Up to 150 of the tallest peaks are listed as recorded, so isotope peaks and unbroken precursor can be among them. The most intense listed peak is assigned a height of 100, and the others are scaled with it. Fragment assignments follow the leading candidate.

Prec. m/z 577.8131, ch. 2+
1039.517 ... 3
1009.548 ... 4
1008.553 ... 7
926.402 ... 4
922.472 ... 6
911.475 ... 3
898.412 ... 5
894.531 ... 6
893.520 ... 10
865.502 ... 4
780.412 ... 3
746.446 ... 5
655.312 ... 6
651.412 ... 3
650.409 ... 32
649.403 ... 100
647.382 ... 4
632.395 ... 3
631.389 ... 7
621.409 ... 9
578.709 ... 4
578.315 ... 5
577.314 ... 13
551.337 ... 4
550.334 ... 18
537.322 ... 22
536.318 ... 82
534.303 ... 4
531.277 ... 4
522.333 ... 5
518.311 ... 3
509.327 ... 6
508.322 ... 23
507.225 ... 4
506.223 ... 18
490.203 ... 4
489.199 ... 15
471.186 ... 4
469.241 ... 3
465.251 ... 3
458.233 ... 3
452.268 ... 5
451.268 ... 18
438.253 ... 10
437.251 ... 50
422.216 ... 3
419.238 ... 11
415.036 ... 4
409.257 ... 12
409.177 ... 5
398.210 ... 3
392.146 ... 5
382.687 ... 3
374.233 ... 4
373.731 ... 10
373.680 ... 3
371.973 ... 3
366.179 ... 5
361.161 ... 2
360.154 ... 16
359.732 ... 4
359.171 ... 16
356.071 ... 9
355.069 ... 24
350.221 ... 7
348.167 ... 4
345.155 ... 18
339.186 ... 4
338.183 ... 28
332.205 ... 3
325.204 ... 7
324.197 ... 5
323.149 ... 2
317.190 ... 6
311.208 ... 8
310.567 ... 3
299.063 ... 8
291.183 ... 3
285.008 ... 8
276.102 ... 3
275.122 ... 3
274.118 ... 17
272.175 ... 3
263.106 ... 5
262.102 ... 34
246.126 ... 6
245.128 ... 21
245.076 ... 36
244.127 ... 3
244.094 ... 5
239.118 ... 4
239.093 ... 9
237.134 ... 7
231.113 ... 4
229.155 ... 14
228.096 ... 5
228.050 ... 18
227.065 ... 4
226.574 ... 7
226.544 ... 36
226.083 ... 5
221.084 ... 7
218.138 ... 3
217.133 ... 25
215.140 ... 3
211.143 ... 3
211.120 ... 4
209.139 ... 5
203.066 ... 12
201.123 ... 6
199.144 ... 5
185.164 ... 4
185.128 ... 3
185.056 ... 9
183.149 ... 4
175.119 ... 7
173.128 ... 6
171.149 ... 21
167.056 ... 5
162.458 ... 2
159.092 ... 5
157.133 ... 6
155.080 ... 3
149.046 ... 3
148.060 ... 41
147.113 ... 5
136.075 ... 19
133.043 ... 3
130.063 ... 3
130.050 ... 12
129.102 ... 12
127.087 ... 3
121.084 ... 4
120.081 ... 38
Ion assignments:
649.403 → b6
536.318 → b5
437.251 → b4
148.060 → y1
120.081 → imm F
245.076 → y2-NH3
262.102 → y2
650.409 → b6 13C
338.183 → int. VTH
217.133 → int. PF-CO
508.322 → a5
537.322 → b5 13C
171.149 → a2
245.128 → int. PF
506.223 → y4
451.268 → int. THVL
359.171 → int. PFN
489.199 → y4-NH3
130.050 → y1-H2O
409.257 → a4
419.238 → b4-H2O
893.520 → b8
373.731 → b7++
438.253 → b4 13C
621.409 → a6
325.204 → b6++
631.389 → b6-H2O
237.134 → int. HV
350.221 → int. HVL
509.327 → a5 13C
894.531 → b8 13C
173.128 → int. VT-CO
201.123 → int. VT
199.144 → b2
392.146 → y3-NH3
209.139 → int. HV-CO
244.094 → y2-H2O
263.106 → y2 13C
452.268 → int. THVL 13C
746.446 → b7
121.084 → imm F 13C
490.203 → y4-NH3 13C
183.149 → int. LP-CO
374.233 → b7++ 13C
339.186 → int. VTH 13C
507.225 → y4 13C
651.412 → b6 13C2
632.395 → b6-H2O 13C
518.311 → b5-H2O
218.138 → int. PF-CO 13C
211.143 → int. LP
Peptide: VVTHVLPFNE
Confidence in the match: 99%
PTMs: none; Formula: C54H83N13O15; Monoisotopic mass: 1153.6132 Da; Explained intensity: 61%; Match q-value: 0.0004; Source protein: L-threonine 3-dehydrogenase (CBS1_05695, A0ABX5QUQ6); Location: 315-324; Species: Fervidobacterium changbaicum; Cleavage: one end was not made by the enzyme; Order not shown by the fragments: T3-H4

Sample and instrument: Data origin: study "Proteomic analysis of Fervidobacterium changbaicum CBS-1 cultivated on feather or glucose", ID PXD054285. This sample is of Fervidobacterium changbaicum origin. Sample conditions: strain: CBS-1; genome: CP026721. Protein digestion was performed with trypsin. The experiment used Orbitrap Exploris 480 as its mass spectrometer.